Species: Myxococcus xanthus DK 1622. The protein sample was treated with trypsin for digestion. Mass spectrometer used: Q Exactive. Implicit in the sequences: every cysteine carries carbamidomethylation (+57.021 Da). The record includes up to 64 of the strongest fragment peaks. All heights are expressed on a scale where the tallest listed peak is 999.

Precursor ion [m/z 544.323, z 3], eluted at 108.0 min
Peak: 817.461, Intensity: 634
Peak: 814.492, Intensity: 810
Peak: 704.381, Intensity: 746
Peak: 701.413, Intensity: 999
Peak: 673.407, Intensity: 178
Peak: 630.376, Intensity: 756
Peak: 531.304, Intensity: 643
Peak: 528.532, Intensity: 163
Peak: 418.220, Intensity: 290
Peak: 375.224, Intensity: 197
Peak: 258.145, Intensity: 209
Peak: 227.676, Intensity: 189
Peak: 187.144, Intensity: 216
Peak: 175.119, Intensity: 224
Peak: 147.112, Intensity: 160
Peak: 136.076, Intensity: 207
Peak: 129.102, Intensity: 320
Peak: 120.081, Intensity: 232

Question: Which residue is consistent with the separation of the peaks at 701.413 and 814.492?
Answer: The separation is 113.079, consistent with leucine or isoleucine (L/I) at residue mass 113.084.

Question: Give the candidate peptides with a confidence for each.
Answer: RNFLVALLTLDVEK
Posterior probability: 99%

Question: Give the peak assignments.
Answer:
147.112 → y1+
375.224 → y3+
704.381 → y6+
817.461 → y7+
418.220 → b3+
531.304 → b4+
630.376 → b5+
701.413 → b6+
814.492 → b7+
129.102 → y1-H2O+
258.145 → y2-H2O+
120.081 → imm(F)

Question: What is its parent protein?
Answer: Long-chain-fatty-acid--CoA ligase (MXAN_3518, Q1D6L1), residues 509 to 522.

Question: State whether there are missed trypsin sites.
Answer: Yes, 1; the enzyme did not cut after R1.

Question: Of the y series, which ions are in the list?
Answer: y1, y3, y6 and y7.